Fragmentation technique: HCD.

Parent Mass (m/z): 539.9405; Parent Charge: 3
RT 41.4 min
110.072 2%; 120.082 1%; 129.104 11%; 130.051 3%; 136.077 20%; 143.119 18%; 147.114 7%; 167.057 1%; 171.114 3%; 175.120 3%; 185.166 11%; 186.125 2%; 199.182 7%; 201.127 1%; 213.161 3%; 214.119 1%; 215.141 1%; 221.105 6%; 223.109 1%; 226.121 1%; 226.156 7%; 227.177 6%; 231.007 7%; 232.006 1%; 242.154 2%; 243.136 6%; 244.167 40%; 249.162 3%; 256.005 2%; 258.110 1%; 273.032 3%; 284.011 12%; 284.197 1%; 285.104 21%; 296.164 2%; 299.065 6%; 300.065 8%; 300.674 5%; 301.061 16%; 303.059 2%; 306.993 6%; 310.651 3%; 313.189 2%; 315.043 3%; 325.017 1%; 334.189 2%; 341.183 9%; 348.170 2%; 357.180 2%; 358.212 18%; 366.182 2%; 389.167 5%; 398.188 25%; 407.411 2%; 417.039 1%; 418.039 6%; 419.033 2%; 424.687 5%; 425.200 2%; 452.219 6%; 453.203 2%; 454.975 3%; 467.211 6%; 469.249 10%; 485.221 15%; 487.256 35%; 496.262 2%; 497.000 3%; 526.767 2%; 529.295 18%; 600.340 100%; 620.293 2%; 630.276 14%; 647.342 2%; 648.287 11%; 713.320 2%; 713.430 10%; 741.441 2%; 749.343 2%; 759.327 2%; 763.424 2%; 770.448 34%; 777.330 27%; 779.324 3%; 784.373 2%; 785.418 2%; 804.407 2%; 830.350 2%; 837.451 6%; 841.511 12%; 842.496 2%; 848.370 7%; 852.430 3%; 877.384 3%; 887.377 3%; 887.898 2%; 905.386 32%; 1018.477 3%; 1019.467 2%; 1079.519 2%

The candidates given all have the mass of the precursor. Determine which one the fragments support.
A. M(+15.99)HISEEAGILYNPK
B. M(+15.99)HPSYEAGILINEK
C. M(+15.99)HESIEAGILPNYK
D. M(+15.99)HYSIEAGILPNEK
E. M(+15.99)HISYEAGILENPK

Which one? E, M(+15.99)HISYEAGILENPK.

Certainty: 99%
What each peak is: 600.340: y5 | 244.167: y2 | 487.256: y4 | 770.448: y7 | 905.386: b8 | 777.330: b6 | 398.188: b3 | 285.104: b2 | 136.077: Y immonium | 358.212: y3 | 143.119: int(GI-CO) | 485.221: b4 | 630.276: b5-H2O | 648.287: b5 | 129.104: y1-H2O | 713.430: y6 | 469.249: y4-H2O | 341.183: y3-NH3 | 226.156: y2-H2O | 147.114: y1 | 848.370: b7 | 199.182: int(IL-CO) | 221.105: b2-CH4SO | 227.177: int(IL) | 243.136: int(LE) | 467.211: b4-H2O | 424.687: b7++ | 300.674: y5++ | 389.167: b6++ | 171.114: int(GI) | 887.377: b8-H2O | 1018.477: b9 | 357.180: int(LEN) | 759.327: b6-H2O | 620.293: a5 | 110.072: H immonium | 784.373: b7-CH4SO | 334.189: b3-CH4SO | 242.154: int(AGI) | 830.350: b7-H2O | 453.203: b8++ | 258.110: int(EAG) | 201.127: int(IS) | 215.141: int(LE-CO)